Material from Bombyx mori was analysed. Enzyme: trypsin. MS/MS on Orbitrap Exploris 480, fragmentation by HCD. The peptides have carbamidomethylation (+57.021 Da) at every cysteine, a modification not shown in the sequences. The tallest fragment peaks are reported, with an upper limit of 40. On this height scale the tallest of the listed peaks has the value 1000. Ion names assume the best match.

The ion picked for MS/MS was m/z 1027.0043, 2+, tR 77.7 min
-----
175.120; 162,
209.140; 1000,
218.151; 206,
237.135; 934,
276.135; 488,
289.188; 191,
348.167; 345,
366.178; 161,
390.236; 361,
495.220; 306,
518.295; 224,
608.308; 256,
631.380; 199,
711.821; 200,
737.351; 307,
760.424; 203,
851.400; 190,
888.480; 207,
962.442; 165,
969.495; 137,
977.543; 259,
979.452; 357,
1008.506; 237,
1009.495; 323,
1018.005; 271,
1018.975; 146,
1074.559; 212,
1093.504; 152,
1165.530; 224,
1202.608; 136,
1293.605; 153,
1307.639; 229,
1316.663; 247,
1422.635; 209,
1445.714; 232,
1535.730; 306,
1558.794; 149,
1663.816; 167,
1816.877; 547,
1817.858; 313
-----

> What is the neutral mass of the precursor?
2051.994 Da [(m/z − 1.00728) × 2].

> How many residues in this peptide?
Length: 17 residues.

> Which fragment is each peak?
209.140: a2
218.151: y2
237.135: b2
289.188: y3
348.167: b3-H2O
366.178: b3
390.236: y4
495.220: b4
518.295: y5
608.308: b5
631.380: y6
711.821: b11(2+)
737.351: b6
760.424: y7
851.400: b7
888.480: y8
979.452: b8
1018.005: p-H2O(2+)
1074.559: y9
1165.530: b9
1316.663: y11
1422.635: b11
1445.714: y12
1535.730: b12
1558.794: y13
1816.877: y15
1817.858: b15-H2O

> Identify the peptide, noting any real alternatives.
HVEELENQWQELQTAAK [0.99]

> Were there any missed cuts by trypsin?
None present.